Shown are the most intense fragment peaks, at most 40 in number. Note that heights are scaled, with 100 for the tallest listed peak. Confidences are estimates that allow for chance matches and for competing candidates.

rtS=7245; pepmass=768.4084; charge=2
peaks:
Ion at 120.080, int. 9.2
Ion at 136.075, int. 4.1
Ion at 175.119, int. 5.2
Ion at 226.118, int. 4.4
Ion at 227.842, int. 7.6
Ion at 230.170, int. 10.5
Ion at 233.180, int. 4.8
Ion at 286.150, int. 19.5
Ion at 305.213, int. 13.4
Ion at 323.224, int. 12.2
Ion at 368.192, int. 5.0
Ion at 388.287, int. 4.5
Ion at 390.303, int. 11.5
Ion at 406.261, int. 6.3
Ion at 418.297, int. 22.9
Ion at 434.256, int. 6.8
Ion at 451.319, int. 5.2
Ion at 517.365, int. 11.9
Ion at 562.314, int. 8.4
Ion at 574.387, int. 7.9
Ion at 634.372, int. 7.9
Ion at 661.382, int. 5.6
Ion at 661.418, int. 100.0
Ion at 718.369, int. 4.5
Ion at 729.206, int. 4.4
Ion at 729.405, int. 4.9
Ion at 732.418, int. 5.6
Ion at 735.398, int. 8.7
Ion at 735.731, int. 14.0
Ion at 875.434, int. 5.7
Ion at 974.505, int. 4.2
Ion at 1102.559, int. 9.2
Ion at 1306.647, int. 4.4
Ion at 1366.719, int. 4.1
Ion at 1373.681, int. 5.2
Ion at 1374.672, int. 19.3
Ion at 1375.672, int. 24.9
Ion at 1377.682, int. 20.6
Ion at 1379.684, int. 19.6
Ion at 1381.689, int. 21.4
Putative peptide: (tmtpro)-EQVANSAFVE(-h2o)R [0.85]; alternatively (tmtpro)-EQVANS(-h2o)AFVER [0.05]
The doubt is over which residue is modified.
Elemental formula: C61[13C]7H107N17[15N]2O21 | Calculated mass: 1534.8064 Da | Mass error: -2.7 ppm | Share of listed intensity explained: 22%
Annotated peaks for the first candidate: 120.080: Imm-F | 175.119: y1 | 286.150: y2 | 305.213: whole tag | 368.192: y3-NH3 | 406.261: a1 | 434.256: b1 | 562.314: b2 | 661.382: b3 | 732.418: b4 | 875.434: y8 | 974.505: y9 | 1102.559: y10

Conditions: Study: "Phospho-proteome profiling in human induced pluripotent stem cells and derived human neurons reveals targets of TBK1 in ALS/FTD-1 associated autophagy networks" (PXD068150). Species: Homo sapiens. Recorded for this sample: method: TMTpro 18-plex, Orbitrap HCD MS2. Proteolytic enzyme: trypsin. Fragmentation was carried out by HCD.